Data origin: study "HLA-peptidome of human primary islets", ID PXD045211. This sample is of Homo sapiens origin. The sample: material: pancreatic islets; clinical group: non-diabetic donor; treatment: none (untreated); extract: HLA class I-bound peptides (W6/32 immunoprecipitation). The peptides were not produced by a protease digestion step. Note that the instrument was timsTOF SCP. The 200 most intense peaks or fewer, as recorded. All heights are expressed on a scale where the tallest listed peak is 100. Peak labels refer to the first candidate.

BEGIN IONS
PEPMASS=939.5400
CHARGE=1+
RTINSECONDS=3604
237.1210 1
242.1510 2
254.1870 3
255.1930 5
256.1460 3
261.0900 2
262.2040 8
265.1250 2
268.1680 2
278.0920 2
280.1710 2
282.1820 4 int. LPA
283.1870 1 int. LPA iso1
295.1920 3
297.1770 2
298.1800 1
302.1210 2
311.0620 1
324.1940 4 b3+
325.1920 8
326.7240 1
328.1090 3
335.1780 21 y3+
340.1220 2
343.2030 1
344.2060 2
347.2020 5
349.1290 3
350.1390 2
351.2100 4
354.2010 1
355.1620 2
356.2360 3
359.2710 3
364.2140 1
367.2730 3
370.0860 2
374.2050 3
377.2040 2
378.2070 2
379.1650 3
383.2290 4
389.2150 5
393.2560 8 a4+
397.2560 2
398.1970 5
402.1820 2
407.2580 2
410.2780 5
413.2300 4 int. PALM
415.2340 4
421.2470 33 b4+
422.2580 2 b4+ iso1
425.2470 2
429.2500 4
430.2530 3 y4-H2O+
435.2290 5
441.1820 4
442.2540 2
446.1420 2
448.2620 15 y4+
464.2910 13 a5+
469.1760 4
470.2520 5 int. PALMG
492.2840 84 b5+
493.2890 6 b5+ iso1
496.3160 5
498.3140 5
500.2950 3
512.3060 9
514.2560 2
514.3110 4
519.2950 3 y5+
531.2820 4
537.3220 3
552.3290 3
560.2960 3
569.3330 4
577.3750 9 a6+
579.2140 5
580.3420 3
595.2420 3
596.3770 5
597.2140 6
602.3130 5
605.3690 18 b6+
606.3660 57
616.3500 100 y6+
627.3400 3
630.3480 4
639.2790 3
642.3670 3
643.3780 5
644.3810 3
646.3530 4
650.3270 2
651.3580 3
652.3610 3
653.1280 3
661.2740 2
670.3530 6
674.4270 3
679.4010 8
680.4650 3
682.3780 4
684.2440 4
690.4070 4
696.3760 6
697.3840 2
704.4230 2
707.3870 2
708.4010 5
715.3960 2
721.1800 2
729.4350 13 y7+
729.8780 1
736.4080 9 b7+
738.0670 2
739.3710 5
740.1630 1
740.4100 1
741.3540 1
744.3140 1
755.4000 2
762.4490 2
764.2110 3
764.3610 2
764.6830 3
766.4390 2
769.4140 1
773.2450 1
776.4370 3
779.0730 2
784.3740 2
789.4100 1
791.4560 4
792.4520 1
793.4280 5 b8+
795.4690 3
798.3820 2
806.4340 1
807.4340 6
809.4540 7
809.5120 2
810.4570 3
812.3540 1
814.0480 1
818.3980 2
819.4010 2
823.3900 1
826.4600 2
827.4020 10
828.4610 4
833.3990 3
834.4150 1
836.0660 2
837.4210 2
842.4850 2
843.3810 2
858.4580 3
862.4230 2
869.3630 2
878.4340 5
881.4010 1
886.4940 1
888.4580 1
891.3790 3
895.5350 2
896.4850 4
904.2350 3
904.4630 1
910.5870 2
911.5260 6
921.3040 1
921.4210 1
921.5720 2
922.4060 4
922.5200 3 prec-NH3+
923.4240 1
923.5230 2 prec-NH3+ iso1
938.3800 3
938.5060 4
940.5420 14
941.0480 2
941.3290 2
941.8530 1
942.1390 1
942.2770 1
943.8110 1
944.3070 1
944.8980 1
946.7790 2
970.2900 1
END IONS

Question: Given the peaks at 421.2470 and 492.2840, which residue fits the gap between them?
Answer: Gap: 71.0370 | Match: alanine (A) | Residue mass: 71.0371

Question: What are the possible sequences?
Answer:
1. [-17.0265]-QVLPALMGK (confidence 99%)